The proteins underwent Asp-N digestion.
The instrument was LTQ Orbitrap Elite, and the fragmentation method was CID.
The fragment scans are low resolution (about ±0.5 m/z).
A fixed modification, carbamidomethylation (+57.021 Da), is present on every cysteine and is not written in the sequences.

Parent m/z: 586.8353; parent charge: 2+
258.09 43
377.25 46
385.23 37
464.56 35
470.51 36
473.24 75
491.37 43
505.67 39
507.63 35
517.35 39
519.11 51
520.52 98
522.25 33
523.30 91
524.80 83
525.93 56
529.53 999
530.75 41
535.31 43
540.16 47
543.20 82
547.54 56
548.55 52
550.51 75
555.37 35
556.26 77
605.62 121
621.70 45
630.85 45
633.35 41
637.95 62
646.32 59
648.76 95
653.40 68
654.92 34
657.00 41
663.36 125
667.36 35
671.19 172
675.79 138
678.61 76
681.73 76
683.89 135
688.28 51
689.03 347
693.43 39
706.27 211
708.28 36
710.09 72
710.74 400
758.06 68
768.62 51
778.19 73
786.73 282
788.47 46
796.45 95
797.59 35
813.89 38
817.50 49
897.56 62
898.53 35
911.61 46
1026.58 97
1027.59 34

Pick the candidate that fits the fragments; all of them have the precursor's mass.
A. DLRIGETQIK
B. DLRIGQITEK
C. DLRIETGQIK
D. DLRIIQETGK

Candidate B, DLRIGQITEK. Counting the matched b and y ions gives 8 for A, 10 for B, 6 for C and 6 for D.

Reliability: 99%
Fragment assignments:
258.09: y2-H2O
377.25: y3
385.23: b3
520.52: y9-H2O^2
529.53: y9^2
555.37: b5
788.47: y7
796.45: b7
797.59: b7+i
897.56: b8
898.53: b8+i
1026.58: b9
1027.59: b9+i